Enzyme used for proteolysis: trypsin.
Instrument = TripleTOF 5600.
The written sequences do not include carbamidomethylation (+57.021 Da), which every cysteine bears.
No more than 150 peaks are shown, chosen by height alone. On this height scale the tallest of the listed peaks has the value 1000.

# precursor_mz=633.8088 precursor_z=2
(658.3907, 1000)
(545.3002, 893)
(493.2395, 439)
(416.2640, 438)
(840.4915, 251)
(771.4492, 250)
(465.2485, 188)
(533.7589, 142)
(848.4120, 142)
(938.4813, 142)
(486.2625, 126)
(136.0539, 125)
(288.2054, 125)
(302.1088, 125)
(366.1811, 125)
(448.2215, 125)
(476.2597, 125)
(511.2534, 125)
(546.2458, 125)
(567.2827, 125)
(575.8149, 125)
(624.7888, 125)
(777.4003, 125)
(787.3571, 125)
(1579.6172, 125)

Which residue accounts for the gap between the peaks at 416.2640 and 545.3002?
Difference 129.0362, in line with glutamate (E) (residue mass 129.0426).

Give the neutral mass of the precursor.
The neutral mass is 1265.603 Da, from (m/z − 1.00728) × 2.

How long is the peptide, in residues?
A total of 10 residues.

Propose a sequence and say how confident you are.
EAQS[+79.9663]LLEQIR - very strong, 99%

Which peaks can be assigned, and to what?
288.2054,y2
416.2640,y3
511.2534,b5-H3PO4
533.7589,y8²⁺
545.3002,y4
658.3907,y5
840.4915,y7-H3PO4
938.4813,y7

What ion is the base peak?
The ion at m/z 658.3907 is y5, corresponding to the last 5 residues (LEQIR), charge 1+.

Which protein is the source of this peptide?
Alkyl hydroperoxide reductase subunit F (ahpF, P35340), residues 104 to 113.

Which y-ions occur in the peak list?
y2, y3, y4, y5, y7 and y8.

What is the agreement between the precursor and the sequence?
The computed m/z is 633.8081; the error is therefore +1.1 ppm.